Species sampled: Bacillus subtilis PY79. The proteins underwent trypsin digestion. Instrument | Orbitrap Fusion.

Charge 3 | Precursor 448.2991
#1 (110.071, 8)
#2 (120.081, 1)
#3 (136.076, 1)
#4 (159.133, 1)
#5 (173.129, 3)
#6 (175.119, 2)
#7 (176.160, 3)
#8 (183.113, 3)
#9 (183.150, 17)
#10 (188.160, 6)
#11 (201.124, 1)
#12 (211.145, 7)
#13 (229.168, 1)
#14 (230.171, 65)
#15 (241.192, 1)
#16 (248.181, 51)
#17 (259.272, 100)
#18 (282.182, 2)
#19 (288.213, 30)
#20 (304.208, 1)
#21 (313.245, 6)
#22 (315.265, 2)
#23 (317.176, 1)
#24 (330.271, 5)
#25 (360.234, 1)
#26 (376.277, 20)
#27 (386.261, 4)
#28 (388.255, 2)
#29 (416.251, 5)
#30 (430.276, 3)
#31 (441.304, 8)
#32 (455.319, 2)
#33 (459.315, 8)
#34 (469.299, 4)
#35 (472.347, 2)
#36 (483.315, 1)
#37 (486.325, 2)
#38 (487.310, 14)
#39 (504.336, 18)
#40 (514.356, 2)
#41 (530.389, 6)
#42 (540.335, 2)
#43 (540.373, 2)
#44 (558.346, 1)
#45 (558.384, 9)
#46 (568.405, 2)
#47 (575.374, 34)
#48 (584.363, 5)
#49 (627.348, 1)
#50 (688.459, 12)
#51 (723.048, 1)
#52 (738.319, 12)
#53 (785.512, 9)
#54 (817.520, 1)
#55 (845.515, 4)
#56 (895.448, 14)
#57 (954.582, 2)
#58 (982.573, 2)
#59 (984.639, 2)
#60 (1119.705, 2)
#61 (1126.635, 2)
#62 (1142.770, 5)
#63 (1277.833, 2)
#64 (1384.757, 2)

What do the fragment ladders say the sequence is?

With a charge of 3+, the precursor at m/z 448.2991 amounts to 1341.875 Da as a neutral molecule.

y ladder, read from the C-terminal end, beginning with water plus a proton (19.018):
y1 376.277: +357.259 = K(+229.16)
y2 504.336: +128.059 = Q
y3 575.374: +71.038 = A
y4 688.459: +113.085 = L/I
y5 785.512: +97.053 = P
y6 1142.770: +357.258 = K(+229.16)
From the last y ion up to MH+: 200.11 = a gap that could be L/I + S, or T + V

In the b series, reading runs from the N-terminus and begins at a proton (1.007):
b2 201.124: +200.117 = a gap that could be L/I + S, or T + V
b3 558.384: +357.260 = K(+229.16)

From these steps alone: [200.117]K[TMT6plex]PLAQK[TMT6plex]. I and L are not distinguished.

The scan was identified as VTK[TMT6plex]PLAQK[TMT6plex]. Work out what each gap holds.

Gap 200.117 -> VT (200.116)
Its calculated mass is 1341.875 Da, and the precursor gives 1341.875.

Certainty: almost certain
Annotation:
- a2, 173.129
- b2-H2O, 183.113
- b2, 201.124
- intact tag, 230.171
- internal PLA, 282.182
- y1, 376.277
- y2-H2O, 486.325
- y2-NH3, 487.310
- y2, 504.336
- a3, 530.389
- b3-H2O, 540.373
- y3-NH3, 558.346
- b3, 558.384
- internal K[TMT6plex]PL, 568.405
- y3, 575.374
- y4, 688.459
- y5, 785.512
- y6, 1142.770